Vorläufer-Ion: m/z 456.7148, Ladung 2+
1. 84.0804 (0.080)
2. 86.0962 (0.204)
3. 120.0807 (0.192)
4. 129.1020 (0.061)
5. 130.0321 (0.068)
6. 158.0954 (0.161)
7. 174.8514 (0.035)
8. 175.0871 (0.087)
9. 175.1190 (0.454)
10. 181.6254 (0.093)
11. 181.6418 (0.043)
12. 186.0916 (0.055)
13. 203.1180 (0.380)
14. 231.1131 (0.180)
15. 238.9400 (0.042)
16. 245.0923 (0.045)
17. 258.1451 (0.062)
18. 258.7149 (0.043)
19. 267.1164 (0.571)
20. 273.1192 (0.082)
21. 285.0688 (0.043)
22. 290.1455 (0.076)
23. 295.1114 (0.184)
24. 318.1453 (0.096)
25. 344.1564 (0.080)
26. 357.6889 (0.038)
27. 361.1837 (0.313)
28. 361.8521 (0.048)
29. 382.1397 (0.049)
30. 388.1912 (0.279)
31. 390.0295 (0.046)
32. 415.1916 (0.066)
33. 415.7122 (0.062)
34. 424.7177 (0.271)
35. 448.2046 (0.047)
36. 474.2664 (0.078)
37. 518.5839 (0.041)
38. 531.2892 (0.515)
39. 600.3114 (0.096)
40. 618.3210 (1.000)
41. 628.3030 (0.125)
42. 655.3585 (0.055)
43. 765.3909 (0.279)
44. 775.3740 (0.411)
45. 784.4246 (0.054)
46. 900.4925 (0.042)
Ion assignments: immonium L/I 86.0962; immonium F 120.0807; y1 175.1190; b2-CH4SO 231.1131; int(SGI) 258.1451; a2 267.1164; y2-NH3 273.1192; y2 290.1455; b2 295.1114; b3-CH4SO 318.1453; y3-NH3 344.1564; y3 361.1837; b3 382.1397; prec-CH4SO++ 424.7177; prec-NH3++ 448.2046; y4 474.2664; y5 531.2892; y6-H2O 600.3114; y6 618.3210; y7 765.3909
Call: M[+15.9949]FSGIADR - 99%
Precursor error: -2.3 ppm
Share of listed intensity explained: 66%
Backbone bonds with an ion: 7 of 7
Neutral mass: 911.415 Da
Peptide ends: one end was not made by the enzyme

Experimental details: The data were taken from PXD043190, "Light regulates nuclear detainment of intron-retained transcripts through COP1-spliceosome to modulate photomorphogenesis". Species sampled: Arabidopsis thaliana. Conditions of this sample: genotype: DCS1 overexpression (YFP tag); treatment: immunoprecipitation bait DCS1 (YFP tag). The protein sample was treated with trypsin for digestion. Instrument: Orbitrap Fusion, HCD.